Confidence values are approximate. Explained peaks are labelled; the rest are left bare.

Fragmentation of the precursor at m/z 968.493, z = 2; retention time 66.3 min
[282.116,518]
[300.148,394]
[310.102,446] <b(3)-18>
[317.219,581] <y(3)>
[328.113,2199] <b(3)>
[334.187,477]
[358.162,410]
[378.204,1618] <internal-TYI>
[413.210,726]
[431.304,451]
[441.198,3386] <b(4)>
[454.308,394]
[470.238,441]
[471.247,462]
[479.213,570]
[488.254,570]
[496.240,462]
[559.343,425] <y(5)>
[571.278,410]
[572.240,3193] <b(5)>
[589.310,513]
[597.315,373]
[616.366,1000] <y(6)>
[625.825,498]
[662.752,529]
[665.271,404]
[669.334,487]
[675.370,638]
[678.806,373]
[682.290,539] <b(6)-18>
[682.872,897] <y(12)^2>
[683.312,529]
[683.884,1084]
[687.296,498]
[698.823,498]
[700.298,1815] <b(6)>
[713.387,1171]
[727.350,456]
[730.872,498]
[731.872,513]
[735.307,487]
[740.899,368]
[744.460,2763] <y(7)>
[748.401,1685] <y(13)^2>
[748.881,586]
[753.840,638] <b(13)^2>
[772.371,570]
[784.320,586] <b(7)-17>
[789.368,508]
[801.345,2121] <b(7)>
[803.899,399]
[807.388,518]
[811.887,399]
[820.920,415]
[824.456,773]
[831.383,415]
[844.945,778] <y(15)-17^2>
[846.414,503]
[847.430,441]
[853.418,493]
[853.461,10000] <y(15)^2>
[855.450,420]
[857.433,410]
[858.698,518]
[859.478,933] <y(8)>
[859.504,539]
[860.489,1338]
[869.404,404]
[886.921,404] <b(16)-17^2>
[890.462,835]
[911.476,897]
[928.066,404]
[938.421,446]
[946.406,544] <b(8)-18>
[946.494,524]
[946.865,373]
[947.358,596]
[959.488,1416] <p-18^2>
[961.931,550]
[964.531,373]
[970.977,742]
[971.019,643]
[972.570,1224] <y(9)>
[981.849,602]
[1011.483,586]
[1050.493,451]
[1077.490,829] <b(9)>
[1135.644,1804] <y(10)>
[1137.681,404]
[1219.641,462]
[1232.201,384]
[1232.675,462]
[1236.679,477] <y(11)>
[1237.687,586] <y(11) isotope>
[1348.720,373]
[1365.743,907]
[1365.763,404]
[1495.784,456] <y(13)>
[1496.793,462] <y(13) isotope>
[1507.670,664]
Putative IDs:
1. DDPIMQTYIDKGELAVK	99%
Modifications: none; Matched intensity: 54%; Precursor neutral mass: 1934.971 Da; Stretches of unproven order: A15-K17

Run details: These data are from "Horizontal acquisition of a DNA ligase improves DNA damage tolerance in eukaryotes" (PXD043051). The sample is from Adineta vaga. Experimental condition: material: whole animal soluble protein extract. For digestion, trypsin was used. Spectra from timsTOF Pro.